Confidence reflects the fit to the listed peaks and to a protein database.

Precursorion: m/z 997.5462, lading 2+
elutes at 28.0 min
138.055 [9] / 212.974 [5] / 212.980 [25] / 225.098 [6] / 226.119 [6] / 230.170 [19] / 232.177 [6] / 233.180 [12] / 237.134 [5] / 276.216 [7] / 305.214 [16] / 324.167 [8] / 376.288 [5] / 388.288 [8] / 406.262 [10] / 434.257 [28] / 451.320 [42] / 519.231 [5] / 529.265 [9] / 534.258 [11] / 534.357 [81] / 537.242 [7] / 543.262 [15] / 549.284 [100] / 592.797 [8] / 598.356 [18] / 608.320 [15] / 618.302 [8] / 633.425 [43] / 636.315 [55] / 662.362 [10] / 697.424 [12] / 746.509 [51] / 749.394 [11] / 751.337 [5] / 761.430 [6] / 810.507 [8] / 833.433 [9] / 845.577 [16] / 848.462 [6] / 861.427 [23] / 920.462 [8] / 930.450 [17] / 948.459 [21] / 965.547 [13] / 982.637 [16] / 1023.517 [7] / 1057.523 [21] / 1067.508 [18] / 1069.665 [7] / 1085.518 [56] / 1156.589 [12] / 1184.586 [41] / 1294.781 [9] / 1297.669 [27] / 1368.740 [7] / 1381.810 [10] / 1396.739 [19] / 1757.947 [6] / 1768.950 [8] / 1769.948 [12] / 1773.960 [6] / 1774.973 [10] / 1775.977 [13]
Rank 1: (+304.21)-EDSPQSHVLVM(+15.99)K(+304.21)
Assignment confidence: 0.99
Modifications: a TMTpro tag on the N-terminus, oxidation on M11 and a TMTpro tag on K12
Calculated mass: 1993.0800 Da
Precursor mass error: -1.1 ppm
Share of listed intensity explained: 81%
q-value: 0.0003
Source protein: Sodium/potassium-transporting ATPase subunit alpha-2 (Atp1a2, P06686)
Location: 494-505
Order taken from the database: P4-Q5
Assignments:
* 451.320 = y1
* 598.356 = y2
* 697.424 = y3
* 810.507 = y4
* 434.257 = b1
* 549.284 = b2
* 636.315 = b3
* 861.427 = b5
* 948.459 = b6
* 1085.518 = b7
* 543.262 = b7++
* 1184.586 = b8
* 592.797 = b8++
* 1297.669 = b9
* 1396.739 = b10
* 534.357 = y2-CH4SO
* 633.425 = y3-CH4SO
* 746.509 = y4-CH4SO
* 845.577 = y5-CH4SO
* 982.637 = y6-CH4SO
* 1069.665 = y7-CH4SO
* 1294.781 = y9-CH4SO
* 1381.810 = y10-CH4SO
* 618.302 = b3-H2O
* 930.450 = b6-H2O
* 1067.508 = b7-H2O
* 534.258 = b7-H2O++
* 406.262 = a1
* 608.320 = a3
* 833.433 = a5
* 920.462 = a6
* 1057.523 = a7
* 1156.589 = a8
* 1368.740 = a10
* 965.547 = parent-CH4SO++
* 225.098 = internal-SH
* 226.119 = internal-PQ
* 237.134 = internal-HV
* 324.167 = internal-SHV
* 662.362 = internal-PQSHVL
* 305.214 = cleaved tag

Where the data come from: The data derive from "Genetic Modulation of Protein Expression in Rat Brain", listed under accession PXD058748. The sample was obtained from Rattus norvegicus. Recorded for this sample: material: whole brain. Enzyme used for proteolysis: trypsin. Precursors were fragmented using HCD; instrument: Orbitrap Fusion.